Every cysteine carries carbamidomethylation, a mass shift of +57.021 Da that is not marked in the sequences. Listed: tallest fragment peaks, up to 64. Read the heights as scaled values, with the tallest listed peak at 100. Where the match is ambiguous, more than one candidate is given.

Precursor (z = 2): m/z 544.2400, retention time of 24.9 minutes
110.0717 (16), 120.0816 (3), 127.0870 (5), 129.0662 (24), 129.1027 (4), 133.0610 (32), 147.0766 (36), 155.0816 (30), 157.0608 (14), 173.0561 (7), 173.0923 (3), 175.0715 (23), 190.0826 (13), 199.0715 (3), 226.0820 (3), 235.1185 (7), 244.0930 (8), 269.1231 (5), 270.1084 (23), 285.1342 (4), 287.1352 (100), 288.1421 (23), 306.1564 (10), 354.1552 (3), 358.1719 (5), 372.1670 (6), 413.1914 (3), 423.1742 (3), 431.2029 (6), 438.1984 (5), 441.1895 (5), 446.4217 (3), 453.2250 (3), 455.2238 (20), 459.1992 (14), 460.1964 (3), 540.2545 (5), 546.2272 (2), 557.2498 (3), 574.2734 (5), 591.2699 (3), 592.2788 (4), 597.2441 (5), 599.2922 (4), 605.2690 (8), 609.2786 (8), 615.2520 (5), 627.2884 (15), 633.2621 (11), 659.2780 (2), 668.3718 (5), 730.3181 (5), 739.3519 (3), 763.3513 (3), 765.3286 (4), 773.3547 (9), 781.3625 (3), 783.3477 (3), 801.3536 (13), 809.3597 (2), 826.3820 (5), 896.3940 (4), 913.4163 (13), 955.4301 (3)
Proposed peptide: SSSSFHPAPGN (probable)
Error: -7.0 ppm; Intensity explained: 76%; Bond coverage: 9 of 10; From protein: Interleukin-4 receptor subunit alpha (IL4R, P24394); Location: 791-801; Protein's organism: Homo sapiens; Neutral mass: 1086.465 Da; Residues whose order the peaks leave open: none
Assigned peaks:
  287.1352 y3
  147.0766 a2
  133.0610 y1
  155.0816 internal PG
  175.0715 b2
  270.1084 y3-NH3
  455.2238 y5
  110.0717 immonium H
  157.0608 b2-H2O
  459.1992 internal SSFH
  801.3536 b8
  913.4163 y9
  190.0826 y2
  633.2621 b6
  306.1564 internal HPA
  773.3547 a8
  244.0930 b3-H2O
  605.2690 a6
  173.0561 y2-NH3
  235.1185 internal HP
  372.1670 internal SFH
  615.2520 b6-H2O
  438.1984 y5-NH3
  358.1719 y4
  826.3820 y8
  127.0870 internal PG-CO
  269.1231 y3-H2O
  730.3181 b7
  285.1342 internal FH
  896.3940 y9-NH3
  592.2788 y6
  955.4301 b10
  453.2250 internal FHPA
  120.0816 immonium F
  354.1552 internal SFH-H2O
  739.3519 y7
  783.3477 b8-H2O
  809.3597 y8-NH3

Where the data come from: Taxonomy: Homo sapiens. The fragmentation method was HCD.